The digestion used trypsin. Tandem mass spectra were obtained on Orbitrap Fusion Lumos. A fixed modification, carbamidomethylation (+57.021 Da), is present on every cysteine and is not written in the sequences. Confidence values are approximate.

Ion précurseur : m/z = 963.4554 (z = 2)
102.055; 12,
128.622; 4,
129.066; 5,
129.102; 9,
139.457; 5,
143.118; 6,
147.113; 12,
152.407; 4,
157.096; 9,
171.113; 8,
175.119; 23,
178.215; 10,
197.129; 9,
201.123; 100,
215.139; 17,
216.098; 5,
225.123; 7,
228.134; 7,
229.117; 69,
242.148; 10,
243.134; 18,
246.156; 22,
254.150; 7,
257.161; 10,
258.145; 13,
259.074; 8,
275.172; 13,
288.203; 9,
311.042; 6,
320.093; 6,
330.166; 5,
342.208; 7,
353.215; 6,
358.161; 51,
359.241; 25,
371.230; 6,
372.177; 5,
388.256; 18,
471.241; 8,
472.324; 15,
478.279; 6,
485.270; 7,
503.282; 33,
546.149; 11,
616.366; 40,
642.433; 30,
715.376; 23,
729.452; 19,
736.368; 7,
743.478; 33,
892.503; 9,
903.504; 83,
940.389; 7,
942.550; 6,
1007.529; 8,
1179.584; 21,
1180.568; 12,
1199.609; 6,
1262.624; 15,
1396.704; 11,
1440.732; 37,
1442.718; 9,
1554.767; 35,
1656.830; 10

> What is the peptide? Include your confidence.
DLELEM[+15.9949]GDDYILDLQK
Estimated confidence: very strong, 99%
Lower-ranked matches: none close

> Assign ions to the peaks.
imm(E): 102.055
y1-H2O: 129.102
y1: 147.113
a2: 201.123
int(LE-CO): 215.139
int(LE-H2O): 225.123
b2: 229.117
int(LQ): 242.148
int(LE): 243.134
y2-H2O: 257.161
y2-NH3: 258.145
y2: 275.172
int(M[+15.9949]GD): 320.093
a3: 330.166
b3: 358.161
y3-NH3: 371.230
int(ELE): 372.177
y3: 388.256
b4: 471.241
y4-H2O: 485.270
y4: 503.282
y5: 616.366
y6: 729.452
y7: 892.503
y8: 1007.529
y10: 1179.584
y11-CH4SO: 1262.624

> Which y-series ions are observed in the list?
y1, y2, y3, y4, y5, y6, y7, y8 and y10.